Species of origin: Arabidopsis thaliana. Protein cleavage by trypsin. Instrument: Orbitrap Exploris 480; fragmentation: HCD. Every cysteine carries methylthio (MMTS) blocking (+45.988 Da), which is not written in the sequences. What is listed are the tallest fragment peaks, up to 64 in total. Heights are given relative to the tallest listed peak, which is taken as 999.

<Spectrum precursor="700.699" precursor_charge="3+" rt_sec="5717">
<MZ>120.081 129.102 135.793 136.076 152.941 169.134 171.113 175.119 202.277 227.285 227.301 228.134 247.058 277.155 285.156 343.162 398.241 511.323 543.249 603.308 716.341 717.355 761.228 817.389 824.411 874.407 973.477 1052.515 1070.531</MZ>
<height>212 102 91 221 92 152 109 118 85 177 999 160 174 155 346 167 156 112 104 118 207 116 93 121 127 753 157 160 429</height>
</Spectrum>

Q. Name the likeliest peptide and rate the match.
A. VANIIYLDQPVGTGFSYSR
Probability: 99%

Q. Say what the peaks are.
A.
874.407,y8
1070.531,y10
285.156,b3
136.076,immonium Y
120.081,immonium F
716.341,y6
228.134,int. NI
1052.515,y10-H2O
973.477,y9
398.241,b4
277.155,int. IY
817.389,y7
175.119,y1
511.323,b5
171.113,b2

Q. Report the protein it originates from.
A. Serine carboxypeptidase-like 15 (SCPL15, Q9C7D2), residues 120 to 138; it is shared, with other genes numbering 6.

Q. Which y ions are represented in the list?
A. y1, y6, y7, y8, y9 and y10.

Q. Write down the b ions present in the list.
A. b2, b3, b4 and b5.